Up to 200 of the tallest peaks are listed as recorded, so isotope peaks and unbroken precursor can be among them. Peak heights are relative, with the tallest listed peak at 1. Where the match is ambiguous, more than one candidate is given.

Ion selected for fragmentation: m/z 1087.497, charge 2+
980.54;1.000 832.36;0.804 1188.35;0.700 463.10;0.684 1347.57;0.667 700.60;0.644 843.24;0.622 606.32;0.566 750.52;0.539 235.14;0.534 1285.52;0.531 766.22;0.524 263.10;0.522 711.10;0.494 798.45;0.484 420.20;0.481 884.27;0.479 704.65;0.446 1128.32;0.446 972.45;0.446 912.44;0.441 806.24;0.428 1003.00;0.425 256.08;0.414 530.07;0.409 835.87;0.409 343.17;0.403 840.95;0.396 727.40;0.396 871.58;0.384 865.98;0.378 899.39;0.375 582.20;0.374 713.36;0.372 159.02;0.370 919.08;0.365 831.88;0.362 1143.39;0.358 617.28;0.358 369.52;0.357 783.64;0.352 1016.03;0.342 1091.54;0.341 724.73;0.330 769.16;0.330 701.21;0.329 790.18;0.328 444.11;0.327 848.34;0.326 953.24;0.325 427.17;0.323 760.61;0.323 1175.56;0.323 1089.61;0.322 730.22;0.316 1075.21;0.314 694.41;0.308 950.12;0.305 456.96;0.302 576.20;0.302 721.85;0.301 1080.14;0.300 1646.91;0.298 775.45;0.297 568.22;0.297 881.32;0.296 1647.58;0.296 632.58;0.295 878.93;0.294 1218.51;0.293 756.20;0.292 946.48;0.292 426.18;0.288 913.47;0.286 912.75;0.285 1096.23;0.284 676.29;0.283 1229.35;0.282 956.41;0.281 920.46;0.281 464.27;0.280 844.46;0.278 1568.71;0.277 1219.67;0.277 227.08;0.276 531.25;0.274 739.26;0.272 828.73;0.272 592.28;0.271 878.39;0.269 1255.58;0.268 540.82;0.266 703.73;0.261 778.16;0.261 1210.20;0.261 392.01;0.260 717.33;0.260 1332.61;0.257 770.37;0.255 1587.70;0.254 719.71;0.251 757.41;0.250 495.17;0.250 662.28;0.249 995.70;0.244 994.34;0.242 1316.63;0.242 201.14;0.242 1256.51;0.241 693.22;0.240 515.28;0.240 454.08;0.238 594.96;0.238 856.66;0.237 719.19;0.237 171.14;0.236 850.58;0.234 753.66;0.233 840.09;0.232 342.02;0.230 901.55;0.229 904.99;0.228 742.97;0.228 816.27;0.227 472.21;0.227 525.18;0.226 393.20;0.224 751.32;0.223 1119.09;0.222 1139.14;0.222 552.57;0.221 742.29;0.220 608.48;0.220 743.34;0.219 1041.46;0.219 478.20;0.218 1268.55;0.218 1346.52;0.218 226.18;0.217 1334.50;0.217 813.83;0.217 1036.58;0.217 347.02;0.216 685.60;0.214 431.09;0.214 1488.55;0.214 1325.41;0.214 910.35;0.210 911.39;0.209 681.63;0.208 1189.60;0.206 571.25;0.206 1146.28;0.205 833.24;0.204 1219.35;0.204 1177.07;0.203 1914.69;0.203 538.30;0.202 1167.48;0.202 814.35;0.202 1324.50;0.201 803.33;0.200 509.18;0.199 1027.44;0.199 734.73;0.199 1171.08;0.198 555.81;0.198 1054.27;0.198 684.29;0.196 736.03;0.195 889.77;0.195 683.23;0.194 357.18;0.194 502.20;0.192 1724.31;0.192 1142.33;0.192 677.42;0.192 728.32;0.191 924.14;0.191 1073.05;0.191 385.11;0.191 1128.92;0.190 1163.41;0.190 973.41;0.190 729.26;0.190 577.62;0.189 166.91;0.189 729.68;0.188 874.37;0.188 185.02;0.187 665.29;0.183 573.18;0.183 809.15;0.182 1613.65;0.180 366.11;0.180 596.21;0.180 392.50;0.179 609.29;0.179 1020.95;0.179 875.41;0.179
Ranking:
1. DFEAVEHQEGISPEWC[Carbamidomethyl]LK (secure)
Modified residues: carbamidomethylation on C16
Molecular formula: C96H140N24O32S
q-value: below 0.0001
Precursor neutral mass: 2172.979 Da
Fragment assignments:
  159.02 W immonium
  235.14 a(2)
  263.10 b(2)
  392.01 b(3)
  420.20 y(3)
  463.10 b(4)
  464.27 b(4) isotope
  606.32 y(4)
  717.33 y(5)-H2O
  742.29 y(12)++
  814.35 y(6)-H2O
  832.36 y(6)
  833.24 y(6) isotope
  956.41 b(8)
  1089.61 y(9)
  1218.51 y(10)
  1219.35 y(10) isotope
  1255.58 b(11)
  1256.51 b(11) isotope
  1346.52 y(11)
  1568.71 b(14)
  1914.69 b(16)

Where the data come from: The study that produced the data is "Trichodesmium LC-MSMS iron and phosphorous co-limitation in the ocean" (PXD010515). Organism of origin: Trichodesmium erythraeum IMS101. Sample conditions: strain: IMS101. Proteolysis was carried out with trypsin. Acquisition was done on Orbitrap Fusion. Fragment masses are of low resolution, good to about 0.5 m/z.